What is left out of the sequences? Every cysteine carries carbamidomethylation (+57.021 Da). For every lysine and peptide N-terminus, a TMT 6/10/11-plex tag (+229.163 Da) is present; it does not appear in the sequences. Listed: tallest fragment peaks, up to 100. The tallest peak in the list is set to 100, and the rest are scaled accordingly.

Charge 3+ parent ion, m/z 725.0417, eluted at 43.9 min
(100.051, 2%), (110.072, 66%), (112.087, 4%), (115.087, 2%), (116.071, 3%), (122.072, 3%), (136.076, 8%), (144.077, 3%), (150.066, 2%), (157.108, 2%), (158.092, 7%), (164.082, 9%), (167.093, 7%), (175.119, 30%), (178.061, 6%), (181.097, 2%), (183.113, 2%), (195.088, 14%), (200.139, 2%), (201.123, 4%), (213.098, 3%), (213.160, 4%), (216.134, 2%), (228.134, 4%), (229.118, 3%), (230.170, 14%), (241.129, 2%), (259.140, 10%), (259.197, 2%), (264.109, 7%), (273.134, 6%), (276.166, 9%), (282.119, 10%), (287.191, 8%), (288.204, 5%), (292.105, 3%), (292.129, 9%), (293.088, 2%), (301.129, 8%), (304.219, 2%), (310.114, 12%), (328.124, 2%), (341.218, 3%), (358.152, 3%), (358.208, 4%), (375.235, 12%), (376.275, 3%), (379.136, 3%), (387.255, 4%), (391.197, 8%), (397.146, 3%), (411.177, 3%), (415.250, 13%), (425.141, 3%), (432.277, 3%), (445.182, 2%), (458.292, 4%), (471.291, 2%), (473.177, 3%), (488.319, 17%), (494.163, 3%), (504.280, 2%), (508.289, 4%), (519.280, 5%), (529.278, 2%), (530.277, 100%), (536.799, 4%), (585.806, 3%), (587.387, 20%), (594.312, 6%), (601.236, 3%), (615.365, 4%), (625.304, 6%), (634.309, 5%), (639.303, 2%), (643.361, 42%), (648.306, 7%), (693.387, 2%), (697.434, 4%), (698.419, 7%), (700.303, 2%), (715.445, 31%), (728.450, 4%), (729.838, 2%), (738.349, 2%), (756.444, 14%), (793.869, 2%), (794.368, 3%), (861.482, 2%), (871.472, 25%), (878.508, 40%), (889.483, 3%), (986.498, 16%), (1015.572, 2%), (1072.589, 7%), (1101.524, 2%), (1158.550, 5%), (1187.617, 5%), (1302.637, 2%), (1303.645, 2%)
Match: GQDLIDN[Deamidated]N[Deamidated]GHYQVIVTR
ID confidence: confident, 99%
Not ruled out: -
Mods: deamidation on N7 and deamidation on N8 | Chemical formula: C91[13C]4H150N25[15N]O32 | Precursor error: +0.9 ppm | Cleavages seen: 16 of 16 | Precursor neutral mass: 2172.103 Da
Peaks accounted for: 110.072 (immonium H); 112.087 (immonium R-NH3); 136.076 (immonium Y); 157.108 (y1-H2O); 158.092 (y1-NH3); 167.093 (int. GH-CO); 175.119 (y1); 183.113 (int. VT-H2O); 195.088 (int. GH); 200.139 (int. QV-CO); 201.123 (int. VT); 213.160 (int. VI); 228.134 (int. QV); 229.118 (int. DL); 230.170 (intact tag); 259.140 (y2-NH3); 259.197 (a1); 273.134 (int. HY-CO); 276.166 (y2); 287.191 (b1); 292.129 (int. YQ); 301.129 (int. HY); 310.114 (int. N[Deamidated]GH); 341.218 (int. QVI); 358.152 (int. GHY); 358.208 (y3-NH3); 375.235 (y3); 387.255 (a2); 391.197 (int. YQV); 415.250 (b2); 425.141 (int. N[Deamidated]N[Deamidated]GH); 471.291 (y4-NH3); 473.177 (int. N[Deamidated]GHY); 488.319 (y4); 504.280 (int. YQVI); 508.289 (y8(2+)); 530.277 (b3); 536.799 (y9(2+)); 587.387 (y5); 594.312 (y10(2+)); 615.365 (a4); 639.303 (b10-H2O(2+)); 643.361 (b4); 648.306 (b10(2+)); 697.434 (y6-H2O); 698.419 (y6-NH3); 715.445 (y6); 728.450 (a5); 729.838 (b11(2+)); 756.444 (b5); 793.869 (b12(2+)); 794.368 (b12(2+) isotope); 861.482 (y7-NH3); 871.472 (b6); 878.508 (y7); 986.498 (b7); 1015.572 (y8); 1072.589 (y9); 1101.524 (b8); 1158.550 (b9); 1187.617 (y10); 1302.637 (y11); 1303.645 (y11 isotope)

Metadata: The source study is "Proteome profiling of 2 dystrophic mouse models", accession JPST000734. Sample origin: Mus musculus. Sample conditions: strain: C57BL/6 background; material: tibialis anterior muscle; health: mixed: healthy and Duchenne muscular dystrophy models; time: 16 weeks of age; multiplexed genotypes: wild type, mdx, mdx52 (3 mice each); fraction: IEF fraction 07. Digestion protease: trypsin. Spectra from Q Exactive, fragmentation method HCD.